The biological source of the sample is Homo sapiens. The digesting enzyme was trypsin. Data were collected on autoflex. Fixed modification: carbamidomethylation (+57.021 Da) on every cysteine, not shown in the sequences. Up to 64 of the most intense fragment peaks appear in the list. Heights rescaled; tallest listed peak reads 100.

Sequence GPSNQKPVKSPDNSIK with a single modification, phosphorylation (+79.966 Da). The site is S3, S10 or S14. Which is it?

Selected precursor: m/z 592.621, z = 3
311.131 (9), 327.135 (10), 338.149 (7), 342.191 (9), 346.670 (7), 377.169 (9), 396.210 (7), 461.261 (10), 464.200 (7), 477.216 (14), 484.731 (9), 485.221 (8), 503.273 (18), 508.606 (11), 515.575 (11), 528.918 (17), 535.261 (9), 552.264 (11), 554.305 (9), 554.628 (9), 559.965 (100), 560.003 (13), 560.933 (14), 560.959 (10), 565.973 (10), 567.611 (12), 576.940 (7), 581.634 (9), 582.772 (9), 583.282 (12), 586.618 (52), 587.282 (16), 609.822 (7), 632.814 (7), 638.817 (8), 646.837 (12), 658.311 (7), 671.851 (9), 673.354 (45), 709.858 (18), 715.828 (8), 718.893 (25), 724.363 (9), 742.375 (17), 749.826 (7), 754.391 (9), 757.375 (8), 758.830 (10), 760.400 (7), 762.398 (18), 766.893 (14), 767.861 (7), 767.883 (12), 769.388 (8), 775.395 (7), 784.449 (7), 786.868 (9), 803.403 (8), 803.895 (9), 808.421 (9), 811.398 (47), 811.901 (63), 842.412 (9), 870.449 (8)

The peptide is GPSNQKPVKS[Phospho]PDNSIK, with the modification on S10. The ions b10²⁺ at 552.264, b12²⁺ at 658.311 and y6 at 673.354 fit S10 and not S14. A modification at S10 accounts for y11²⁺ at 646.837, y13²⁺ at 767.883 and b8 at 808.421, whereas one at S3 does not.

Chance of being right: 0.99
Annotated peaks: [(338.149, "b4-H2O"), (346.670, "b7-NH3²⁺"), (396.210, "b8-NH3²⁺"), (484.731, "y8²⁺"), (503.273, "b10-H3PO4²⁺"), (552.264, "b10²⁺"), (559.965, "precursor-H3PO4³⁺"), (586.618, "precursor-H2O³⁺"), (646.837, "y11²⁺"), (658.311, "b12²⁺"), (673.354, "y6"), (709.858, "b14-H3PO4²⁺"), (718.893, "y13-H3PO4²⁺"), (742.375, "y7-H3PO4"), (749.826, "b14-H2O²⁺"), (758.830, "b14²⁺"), (762.398, "y14-H3PO4²⁺"), (767.883, "y13²⁺"), (808.421, "b8"), (811.398, "y14²⁺"), (811.901, "y14²⁺+i")]